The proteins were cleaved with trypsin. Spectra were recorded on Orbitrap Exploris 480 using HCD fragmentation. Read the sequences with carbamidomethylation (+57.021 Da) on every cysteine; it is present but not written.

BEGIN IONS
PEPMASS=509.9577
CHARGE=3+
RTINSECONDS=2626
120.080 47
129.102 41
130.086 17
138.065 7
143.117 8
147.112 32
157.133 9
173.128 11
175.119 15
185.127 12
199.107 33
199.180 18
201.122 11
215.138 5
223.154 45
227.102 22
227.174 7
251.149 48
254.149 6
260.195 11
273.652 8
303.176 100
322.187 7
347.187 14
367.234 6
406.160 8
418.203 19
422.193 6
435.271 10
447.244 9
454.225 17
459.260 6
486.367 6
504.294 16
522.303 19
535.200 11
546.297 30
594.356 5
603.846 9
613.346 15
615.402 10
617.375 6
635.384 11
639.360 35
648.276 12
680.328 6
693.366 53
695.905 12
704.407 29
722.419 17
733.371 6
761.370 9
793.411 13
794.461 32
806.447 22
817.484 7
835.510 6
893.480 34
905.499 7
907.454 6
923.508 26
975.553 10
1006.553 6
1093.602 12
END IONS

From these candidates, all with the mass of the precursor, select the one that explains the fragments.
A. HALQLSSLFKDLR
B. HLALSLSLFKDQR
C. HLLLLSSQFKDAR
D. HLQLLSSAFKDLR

Answer B: HLALSLSLFKDQR.

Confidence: 0.99
Labelled peaks: 120.08: F immonium, 157.13: internal-LA-CO, 173.13: internal-LS-CO, 175.12: y1, 185.13: internal-LA, 201.12: internal-LS, 223.15: a2, 251.15: b2, 273.65: y4++, 303.18: y2, 322.19: b3, 347.19: y5++, 418.20: y3, 435.27: b4, 447.24: y7++, 522.30: b5, 546.30: y4, 603.85: y10++, 613.35: b11++, 617.38: b6-H2O, 635.38: b6, 639.36: y11++, 693.37: y5, 695.91: y12++, 704.41: b7-H2O, 722.42: b7, 806.45: y6, 817.48: b8-H2O, 835.51: b8, 893.48: y7, 1006.55: y8, 1093.60: y9